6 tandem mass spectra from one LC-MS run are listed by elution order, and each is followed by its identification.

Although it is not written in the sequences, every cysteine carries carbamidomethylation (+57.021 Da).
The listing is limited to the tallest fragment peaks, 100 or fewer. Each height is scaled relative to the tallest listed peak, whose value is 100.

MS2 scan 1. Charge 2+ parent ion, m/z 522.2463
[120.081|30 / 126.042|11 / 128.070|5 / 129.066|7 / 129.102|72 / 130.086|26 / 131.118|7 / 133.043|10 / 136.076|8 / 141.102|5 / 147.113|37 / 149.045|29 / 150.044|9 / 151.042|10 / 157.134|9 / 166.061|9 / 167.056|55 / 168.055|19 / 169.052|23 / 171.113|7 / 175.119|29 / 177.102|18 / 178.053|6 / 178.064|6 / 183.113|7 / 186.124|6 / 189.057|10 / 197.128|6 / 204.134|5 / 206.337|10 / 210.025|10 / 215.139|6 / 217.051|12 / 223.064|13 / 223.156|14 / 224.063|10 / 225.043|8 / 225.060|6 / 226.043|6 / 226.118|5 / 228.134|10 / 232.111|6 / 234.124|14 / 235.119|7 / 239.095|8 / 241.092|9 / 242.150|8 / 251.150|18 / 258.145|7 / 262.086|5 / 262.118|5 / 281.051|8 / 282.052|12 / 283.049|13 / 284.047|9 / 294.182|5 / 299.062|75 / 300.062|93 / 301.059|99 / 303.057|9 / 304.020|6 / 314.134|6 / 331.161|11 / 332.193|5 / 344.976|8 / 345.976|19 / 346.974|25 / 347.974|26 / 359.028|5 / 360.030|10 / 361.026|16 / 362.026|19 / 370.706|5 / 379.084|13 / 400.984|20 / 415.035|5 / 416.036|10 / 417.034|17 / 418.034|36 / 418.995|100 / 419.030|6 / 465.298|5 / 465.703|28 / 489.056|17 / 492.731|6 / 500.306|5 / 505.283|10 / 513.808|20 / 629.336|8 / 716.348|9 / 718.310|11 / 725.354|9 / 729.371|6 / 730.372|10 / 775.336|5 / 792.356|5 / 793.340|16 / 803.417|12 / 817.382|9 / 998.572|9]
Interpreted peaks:
y1 +K	147.113
y6	793.340
y7^2 +H	465.703
b2 +LH	251.150
y1-18	129.102
y1-17	130.086
y2-18	258.145
y6-18	775.336
a2	223.156
imm C(cam)	133.043
Best candidate: LHEDLCEK, probability 0.90
Calculated mass: 1042.4753 Da
Matched intensity: 15%
Residues whose order the peaks leave open: E3-E7

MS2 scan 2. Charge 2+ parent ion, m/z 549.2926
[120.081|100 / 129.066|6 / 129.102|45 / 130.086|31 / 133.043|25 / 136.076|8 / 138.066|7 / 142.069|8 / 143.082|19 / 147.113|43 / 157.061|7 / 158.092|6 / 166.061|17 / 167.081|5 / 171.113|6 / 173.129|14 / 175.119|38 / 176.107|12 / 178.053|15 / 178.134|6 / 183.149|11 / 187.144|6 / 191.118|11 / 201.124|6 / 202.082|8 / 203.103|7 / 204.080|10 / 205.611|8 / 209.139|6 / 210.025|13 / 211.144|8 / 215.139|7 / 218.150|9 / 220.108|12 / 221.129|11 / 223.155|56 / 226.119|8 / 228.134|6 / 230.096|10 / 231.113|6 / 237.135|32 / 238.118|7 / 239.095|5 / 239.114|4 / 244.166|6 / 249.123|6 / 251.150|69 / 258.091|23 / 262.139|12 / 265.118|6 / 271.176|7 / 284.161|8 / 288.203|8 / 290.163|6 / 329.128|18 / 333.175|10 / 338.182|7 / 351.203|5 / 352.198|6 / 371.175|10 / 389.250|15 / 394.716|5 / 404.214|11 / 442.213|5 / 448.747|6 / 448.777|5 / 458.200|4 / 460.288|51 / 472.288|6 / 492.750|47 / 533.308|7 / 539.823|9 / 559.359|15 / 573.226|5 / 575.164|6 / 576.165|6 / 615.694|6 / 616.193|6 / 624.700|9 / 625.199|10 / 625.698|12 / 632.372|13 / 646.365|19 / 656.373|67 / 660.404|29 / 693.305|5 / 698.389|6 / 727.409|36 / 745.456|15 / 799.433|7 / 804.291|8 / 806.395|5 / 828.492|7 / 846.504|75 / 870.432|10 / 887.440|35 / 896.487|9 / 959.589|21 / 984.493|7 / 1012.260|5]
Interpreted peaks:
y1 +R	175.119
y4 +PIS	472.288
y6 +PS	656.373
y7 +A	727.409
y8 +C	887.440
y9 +P	984.493
y9^2	492.750
b2 +LP	211.144
b3 +C	371.175
b4 +A	442.213
y1-17	158.092
a2	183.149
imm C(cam)	133.043
Best candidate: LPCAPSPISR, probability 0.98
Calculated mass: 1096.5699 Da
Matched intensity: 20%
Residues whose order the peaks leave open: P5-S6, P7-S9

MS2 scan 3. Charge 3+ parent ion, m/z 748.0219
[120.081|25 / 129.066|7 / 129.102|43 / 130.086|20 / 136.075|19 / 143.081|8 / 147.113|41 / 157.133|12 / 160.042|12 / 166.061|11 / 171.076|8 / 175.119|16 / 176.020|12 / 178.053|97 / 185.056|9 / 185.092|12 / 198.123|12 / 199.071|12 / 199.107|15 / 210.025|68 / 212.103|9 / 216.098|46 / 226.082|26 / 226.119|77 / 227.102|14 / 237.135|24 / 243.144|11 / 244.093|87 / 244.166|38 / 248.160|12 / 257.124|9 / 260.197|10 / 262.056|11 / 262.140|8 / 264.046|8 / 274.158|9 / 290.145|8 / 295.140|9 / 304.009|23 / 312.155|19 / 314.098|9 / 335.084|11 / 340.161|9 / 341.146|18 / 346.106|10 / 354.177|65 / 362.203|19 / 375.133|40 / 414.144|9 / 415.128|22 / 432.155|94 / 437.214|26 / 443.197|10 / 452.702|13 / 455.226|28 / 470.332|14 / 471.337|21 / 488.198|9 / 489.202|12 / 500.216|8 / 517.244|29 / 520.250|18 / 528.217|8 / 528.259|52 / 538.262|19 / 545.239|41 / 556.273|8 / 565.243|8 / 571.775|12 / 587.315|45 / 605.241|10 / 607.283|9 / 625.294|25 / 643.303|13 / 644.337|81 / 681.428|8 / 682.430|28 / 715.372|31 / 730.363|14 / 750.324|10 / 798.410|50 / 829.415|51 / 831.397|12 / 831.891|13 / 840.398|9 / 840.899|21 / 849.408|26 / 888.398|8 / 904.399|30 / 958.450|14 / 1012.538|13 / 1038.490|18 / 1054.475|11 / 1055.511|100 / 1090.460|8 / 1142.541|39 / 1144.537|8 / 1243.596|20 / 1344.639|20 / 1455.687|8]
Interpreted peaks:
y1 +K	147.113
y2 +T	248.160
y3 +N	362.203
y5 +PQ	587.315
y6 +G	644.337
y7 +A	715.372
y8 +N	829.415
y9 +E	958.450
y10 +P	1055.511
y10^2	528.259
y11 +S	1142.541
y11^2	571.775
y12 +T	1243.596
y13 +T	1344.639
y16^2 +PQQ	849.408
b2 +NE	244.093
b3 +M	375.133
b4 +G	432.155
b5 +I	545.239
y1-18	129.102
y1-17	130.086
y10-17	1038.490
y16-18^2	840.398
y16-17^2	840.899
b2-18	226.082
b4-18	414.144
b4-17	415.128
b5-17	528.217
a2	216.098
a5	517.244
int(AG)	129.066
int(SP)	185.092
int(PQ-28)	198.123
int(PE-28)	199.107
int(PQ)	226.119
int(PE)	227.102
int(QQ)	257.124
int(PQN)	340.161
int(PEN)	341.146
int(PQQ)	354.177
int(PQQT)	455.226
int(PQQTT)	556.273
int(PQQTTS)	643.303
Best candidate: NEMGIPQQTTSPENAGPQNTK, probability 0.99
Calculated mass: 2241.0332 Da
Matched intensity: 59%
Residues whose order the peaks leave open: N1-E2, P6-Q8, P17-Q18

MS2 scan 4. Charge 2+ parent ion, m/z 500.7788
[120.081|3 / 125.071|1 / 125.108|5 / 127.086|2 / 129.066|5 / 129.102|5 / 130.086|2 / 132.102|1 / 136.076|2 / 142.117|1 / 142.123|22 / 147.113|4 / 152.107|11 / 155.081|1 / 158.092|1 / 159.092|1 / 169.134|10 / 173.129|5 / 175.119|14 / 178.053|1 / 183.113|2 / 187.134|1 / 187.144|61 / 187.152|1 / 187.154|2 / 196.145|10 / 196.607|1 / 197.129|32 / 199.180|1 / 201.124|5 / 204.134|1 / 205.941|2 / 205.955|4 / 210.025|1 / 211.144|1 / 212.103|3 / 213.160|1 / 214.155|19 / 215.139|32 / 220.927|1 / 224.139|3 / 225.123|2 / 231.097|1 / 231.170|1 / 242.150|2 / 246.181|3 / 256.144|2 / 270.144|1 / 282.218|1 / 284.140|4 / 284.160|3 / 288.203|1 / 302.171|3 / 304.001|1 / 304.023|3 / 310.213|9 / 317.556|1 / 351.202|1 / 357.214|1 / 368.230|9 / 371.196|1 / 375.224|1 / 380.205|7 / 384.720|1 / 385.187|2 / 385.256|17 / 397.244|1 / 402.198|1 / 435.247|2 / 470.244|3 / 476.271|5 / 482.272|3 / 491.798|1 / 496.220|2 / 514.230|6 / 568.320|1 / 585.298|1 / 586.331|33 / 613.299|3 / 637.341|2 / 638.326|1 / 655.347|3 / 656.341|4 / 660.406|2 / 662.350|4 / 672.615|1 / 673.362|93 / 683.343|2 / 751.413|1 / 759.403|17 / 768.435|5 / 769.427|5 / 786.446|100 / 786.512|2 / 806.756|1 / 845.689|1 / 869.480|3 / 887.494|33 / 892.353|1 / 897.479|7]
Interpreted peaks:
y1 +K	147.113
y2 +V	246.181
y3 +E	375.224
y4 +T	476.271
y5 +W	662.350
y6 +P	759.403
y6^2	380.205
b2 +QI	242.150
y1-18	129.102
y1-17	130.086
y3-18	357.214
y6-18^2	371.196
b2-18	224.139
b2-17	225.123
a2	214.155
imm W	159.092
Best candidate: QIPWTEVK, probability 0.90
Calculated mass: 999.5389 Da
Matched intensity: 11%
Residues whose order the peaks leave open: Q1-I2

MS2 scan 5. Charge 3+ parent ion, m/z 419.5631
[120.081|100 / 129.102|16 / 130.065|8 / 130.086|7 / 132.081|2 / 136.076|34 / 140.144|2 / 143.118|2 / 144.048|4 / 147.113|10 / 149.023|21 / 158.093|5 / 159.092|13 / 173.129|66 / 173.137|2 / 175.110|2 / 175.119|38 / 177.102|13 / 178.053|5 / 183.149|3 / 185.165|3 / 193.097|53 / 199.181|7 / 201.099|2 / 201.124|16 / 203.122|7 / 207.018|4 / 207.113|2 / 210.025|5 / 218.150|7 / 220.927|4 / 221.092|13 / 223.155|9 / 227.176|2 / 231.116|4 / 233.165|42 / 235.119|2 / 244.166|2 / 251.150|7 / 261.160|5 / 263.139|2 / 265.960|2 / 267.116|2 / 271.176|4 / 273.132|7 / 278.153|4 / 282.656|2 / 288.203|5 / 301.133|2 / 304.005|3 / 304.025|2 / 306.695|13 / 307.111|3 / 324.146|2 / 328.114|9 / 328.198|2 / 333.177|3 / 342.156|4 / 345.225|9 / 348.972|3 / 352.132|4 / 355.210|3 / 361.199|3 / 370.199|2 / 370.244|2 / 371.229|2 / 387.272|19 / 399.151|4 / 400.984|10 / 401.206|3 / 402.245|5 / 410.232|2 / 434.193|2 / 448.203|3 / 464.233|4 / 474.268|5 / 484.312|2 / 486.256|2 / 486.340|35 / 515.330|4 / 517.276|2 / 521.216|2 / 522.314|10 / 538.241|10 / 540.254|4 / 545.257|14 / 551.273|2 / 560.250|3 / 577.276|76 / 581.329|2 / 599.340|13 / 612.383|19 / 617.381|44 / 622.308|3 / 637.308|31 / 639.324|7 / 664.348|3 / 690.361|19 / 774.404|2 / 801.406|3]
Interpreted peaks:
y1 +K	147.113
y2 +A	218.150
y3 +D	333.177
y4 +D	448.203
y5 +P	545.257
y5^2	273.132
b3 +KLE	371.229
b4 +L	484.312
b5 +D	599.340
y1-18	129.102
y1-17	130.086
y2-17	201.124
b5-18	581.329
Best candidate: KLELDIPDDAK, probability 0.90
Calculated mass: 1255.6660 Da
Matched intensity: 10%
Residues whose order the peaks leave open: K1-E3

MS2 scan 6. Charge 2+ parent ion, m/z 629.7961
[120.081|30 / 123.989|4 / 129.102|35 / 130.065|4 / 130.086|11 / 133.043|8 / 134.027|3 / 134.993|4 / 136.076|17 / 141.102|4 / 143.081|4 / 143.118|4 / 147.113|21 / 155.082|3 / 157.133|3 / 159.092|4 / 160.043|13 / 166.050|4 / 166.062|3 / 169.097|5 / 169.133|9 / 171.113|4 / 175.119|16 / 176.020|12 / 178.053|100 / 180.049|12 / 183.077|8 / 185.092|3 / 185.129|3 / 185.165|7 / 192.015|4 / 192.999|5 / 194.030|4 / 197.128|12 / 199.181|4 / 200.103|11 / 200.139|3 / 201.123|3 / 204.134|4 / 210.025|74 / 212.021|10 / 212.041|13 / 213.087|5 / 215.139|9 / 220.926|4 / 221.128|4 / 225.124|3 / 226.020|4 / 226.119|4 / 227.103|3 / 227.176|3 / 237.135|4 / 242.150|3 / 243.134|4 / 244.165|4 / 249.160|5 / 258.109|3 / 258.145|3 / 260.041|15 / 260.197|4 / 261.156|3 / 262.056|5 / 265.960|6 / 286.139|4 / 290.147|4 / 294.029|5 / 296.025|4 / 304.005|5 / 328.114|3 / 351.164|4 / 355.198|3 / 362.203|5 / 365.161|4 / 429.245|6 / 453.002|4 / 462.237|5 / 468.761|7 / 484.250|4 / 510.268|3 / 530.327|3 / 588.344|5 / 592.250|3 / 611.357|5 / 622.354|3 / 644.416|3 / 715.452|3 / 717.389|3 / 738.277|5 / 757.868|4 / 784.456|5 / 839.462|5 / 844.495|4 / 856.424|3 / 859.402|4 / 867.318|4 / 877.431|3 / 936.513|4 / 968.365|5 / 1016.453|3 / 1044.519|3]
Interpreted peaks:
y1 +K	147.113
y2 +N	261.156
y3 +T	362.203
y5 +FI	622.354
y7 +SM[+15.9949]	856.424
y8 +C	1016.453
b2 +EL	243.134
y1-18	129.102
y1-17	130.086
b2-18	225.124
a2	215.139
imm F	120.081
imm C(cam)	133.043
Best candidate: ELCSM[+15.9949]FITNK, probability 0.90
Calculated mass: 1257.5733 Da
Matched intensity: 18%
Residues whose order the peaks leave open: E1-L2, S4-M5, F6-I7

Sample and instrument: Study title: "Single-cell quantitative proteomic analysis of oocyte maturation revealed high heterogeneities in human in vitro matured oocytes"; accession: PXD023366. The sample under study is from Homo sapiens. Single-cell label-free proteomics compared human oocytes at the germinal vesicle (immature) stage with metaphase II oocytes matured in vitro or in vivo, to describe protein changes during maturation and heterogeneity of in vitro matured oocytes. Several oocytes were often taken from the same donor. Recorded for this sample: material: oocyte (single cell); time: germinal vesicle stage; treatment: none (immature). Digestion of the proteins employed trypsin. Spectra from Q Exactive HF, fragmentation method HCD.